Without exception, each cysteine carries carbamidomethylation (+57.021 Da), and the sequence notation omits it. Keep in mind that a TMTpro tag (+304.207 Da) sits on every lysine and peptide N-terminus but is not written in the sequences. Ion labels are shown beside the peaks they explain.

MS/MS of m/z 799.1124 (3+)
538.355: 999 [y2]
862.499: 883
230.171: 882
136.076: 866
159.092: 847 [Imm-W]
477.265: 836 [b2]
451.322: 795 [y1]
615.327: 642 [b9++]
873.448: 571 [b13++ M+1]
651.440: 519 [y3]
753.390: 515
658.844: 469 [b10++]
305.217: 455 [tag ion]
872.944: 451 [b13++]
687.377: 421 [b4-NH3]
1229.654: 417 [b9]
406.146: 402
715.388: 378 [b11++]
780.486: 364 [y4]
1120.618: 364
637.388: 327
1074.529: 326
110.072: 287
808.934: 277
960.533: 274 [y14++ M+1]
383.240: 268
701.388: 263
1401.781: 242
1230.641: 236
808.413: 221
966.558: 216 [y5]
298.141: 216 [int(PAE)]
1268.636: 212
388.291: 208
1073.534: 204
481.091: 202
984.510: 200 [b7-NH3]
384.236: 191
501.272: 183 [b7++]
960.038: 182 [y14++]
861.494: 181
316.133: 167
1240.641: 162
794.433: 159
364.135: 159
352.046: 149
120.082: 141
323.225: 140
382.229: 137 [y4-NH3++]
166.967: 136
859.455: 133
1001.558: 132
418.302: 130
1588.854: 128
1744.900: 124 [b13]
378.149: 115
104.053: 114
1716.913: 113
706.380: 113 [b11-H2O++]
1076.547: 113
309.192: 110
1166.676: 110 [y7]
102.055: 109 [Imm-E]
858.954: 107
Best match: GDARPAEIDSLWEISK - confident, 99%
PTMs: only the fixed ones | Chemical formula: C94[13C]14H173N23[15N]4O33 | Taxon: Mus musculus | Stretches of unproven order: G1-D2, A3-E7, I8-D9

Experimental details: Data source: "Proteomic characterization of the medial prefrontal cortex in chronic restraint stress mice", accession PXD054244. Sample species: Mus musculus. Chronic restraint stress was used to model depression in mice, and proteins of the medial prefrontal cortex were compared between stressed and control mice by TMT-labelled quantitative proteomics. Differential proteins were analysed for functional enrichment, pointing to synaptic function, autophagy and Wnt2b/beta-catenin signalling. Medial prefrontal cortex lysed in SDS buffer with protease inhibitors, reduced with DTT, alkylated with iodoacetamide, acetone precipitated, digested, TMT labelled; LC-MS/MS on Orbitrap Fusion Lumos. The sample: material: medial prefrontal cortex. Digestion enzyme: trypsin. Instrument used: Orbitrap Fusion Lumos.